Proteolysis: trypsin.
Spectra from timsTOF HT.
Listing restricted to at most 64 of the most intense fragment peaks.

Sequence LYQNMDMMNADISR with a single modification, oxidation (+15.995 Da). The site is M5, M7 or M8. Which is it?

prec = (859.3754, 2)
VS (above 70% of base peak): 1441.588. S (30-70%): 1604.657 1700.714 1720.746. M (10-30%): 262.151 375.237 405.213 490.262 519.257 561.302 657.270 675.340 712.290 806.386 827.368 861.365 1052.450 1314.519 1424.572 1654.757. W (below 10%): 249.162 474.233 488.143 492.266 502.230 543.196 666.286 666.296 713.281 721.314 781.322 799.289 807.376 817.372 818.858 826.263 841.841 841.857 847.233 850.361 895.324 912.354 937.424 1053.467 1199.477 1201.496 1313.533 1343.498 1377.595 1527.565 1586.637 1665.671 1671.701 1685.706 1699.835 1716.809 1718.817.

The observation of b5 at 666.296, b6 at 781.322 and y9 at 1052.450 is consistent with M5 and inconsistent with M7. Placement on M5 fits b6 at 781.322, y7 at 806.386 and y9 at 1052.450; placement on M8 does not. LYQNM(ox)DMMNADISR, modified at M5.

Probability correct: 99%
Peak labels:
  249.16 a2
  262.15 y2
  375.24 y3
  405.21 b3
  490.26 y4
  502.23 b4-17
  519.26 b4
  561.30 y5
  657.27 y11^2
  666.30 b5
  675.34 y6
  712.29 y12-18^2
  781.32 b6
  806.39 y7
  827.37 precursor-64^2
  850.36 precursor-18^2
  895.32 b7-17
  912.35 b7
  937.42 y8
  1052.45 y9
  1199.48 y10
  1313.53 y11
  1343.50 b11
  1377.60 y12-64
  1424.57 y12-17
  1441.59 y12
  1586.64 y13-18
  1604.66 y13